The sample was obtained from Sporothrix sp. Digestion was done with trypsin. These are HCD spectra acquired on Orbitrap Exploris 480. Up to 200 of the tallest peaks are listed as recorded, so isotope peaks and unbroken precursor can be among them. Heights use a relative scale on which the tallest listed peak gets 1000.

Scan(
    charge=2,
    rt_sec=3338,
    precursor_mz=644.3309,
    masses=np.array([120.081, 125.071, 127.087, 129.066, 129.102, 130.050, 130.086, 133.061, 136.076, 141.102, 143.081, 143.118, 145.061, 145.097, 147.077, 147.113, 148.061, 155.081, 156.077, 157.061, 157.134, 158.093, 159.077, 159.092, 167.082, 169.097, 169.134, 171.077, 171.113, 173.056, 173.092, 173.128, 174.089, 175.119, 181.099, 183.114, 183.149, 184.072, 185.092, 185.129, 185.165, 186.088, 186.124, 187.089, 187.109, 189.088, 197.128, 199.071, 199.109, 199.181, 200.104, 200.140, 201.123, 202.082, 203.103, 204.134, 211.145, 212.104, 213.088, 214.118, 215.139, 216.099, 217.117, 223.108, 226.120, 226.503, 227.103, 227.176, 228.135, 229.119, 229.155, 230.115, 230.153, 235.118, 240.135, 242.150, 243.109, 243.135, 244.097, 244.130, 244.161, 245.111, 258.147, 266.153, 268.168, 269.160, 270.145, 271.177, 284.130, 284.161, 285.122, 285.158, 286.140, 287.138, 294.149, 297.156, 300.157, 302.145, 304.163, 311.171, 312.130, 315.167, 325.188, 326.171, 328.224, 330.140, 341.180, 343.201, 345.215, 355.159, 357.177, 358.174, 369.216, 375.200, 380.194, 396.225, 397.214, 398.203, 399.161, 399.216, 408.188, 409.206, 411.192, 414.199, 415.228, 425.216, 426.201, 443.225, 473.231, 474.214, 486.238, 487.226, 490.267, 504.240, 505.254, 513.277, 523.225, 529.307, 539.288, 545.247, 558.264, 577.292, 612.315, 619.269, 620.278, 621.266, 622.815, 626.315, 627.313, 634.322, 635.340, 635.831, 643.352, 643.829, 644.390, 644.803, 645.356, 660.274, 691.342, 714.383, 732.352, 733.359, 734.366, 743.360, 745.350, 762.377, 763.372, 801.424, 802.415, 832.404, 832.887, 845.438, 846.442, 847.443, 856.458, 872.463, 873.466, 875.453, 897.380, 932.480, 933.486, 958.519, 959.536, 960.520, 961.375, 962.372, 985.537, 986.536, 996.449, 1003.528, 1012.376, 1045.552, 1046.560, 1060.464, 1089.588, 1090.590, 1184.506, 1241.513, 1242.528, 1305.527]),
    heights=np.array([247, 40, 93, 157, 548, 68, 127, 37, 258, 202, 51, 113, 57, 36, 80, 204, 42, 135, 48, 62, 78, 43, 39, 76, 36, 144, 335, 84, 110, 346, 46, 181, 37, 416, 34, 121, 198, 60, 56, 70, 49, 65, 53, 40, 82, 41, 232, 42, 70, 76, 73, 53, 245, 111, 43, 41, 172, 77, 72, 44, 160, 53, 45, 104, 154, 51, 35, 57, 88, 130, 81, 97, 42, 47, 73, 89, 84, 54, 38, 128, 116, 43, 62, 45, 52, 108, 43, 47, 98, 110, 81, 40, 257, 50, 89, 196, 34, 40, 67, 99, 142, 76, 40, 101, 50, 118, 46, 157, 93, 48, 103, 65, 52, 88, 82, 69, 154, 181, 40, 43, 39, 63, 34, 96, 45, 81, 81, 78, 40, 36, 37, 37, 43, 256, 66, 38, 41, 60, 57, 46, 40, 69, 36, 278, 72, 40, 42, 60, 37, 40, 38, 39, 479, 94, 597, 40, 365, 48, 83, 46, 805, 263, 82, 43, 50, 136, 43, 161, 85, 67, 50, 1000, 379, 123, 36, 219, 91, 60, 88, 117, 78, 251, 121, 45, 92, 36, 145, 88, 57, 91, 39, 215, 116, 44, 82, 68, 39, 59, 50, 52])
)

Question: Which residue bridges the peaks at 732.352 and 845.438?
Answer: The gap is 113.086, which matches leucine or isoleucine (L/I), residue mass 113.084.

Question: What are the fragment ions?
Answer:
- 129.07: b2
- 158.09: y1-NH3
- 175.12: y1
- 243.11: b3
- 287.14: y2-NH3
- 297.16: int. NSL-H2O
- 302.15: a4
- 304.16: y2
- 312.13: b4-H2O
- 315.17: int. NSL
- 330.14: b4
- 358.17: y3-NH3
- 375.20: y3
- 415.23: a5
- 425.22: b5-H2O
- 426.20: b5-NH3
- 443.23: b5
- 504.24: y4
- 539.29: b6-NH3
- 619.27: y5
- 620.28: y5 iso1
- 732.35: y6
- 733.36: y6 iso1
- 734.37: y6 iso2
- 845.44: y7
- 846.44: y7 iso1
- 847.44: y7 iso2
- 958.52: y8
- 1045.55: y9
- 1046.56: y9 iso1

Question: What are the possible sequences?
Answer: GANSLILDEAER (confidence 0.99)

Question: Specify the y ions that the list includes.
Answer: y1, y2, y3, y4, y5, y6, y7, y8 and y9.

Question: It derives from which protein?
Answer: T-complex protein 1 subunit delta (CCT4, A0ABP0BR69, Sporothrix eucalyptigena), residues 405 to 416.